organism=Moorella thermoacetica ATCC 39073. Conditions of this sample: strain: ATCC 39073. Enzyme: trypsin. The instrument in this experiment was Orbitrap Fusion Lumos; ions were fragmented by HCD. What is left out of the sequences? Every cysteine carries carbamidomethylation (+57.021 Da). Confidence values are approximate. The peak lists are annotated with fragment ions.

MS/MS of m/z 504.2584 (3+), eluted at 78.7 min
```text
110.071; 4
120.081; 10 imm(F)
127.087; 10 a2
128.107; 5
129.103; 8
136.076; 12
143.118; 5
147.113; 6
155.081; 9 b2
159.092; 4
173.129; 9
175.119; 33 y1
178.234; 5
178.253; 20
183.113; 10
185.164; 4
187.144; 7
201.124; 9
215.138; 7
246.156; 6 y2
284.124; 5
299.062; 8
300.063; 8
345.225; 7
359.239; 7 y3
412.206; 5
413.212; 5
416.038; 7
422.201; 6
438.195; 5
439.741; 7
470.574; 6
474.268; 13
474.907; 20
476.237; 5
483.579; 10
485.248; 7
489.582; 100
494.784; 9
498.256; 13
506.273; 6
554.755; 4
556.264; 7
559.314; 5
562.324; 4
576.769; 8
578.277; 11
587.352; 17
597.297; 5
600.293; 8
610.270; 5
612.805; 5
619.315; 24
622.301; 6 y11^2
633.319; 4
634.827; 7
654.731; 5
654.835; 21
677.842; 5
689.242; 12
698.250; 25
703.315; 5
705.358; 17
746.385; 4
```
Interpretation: GPIFTTPVTAELAR, carrying a potassium ion in place of a proton (+37.956 Da) at an undetermined site, probability 0.40 or other, probability 0.60
Observed mass: 1509.753 Da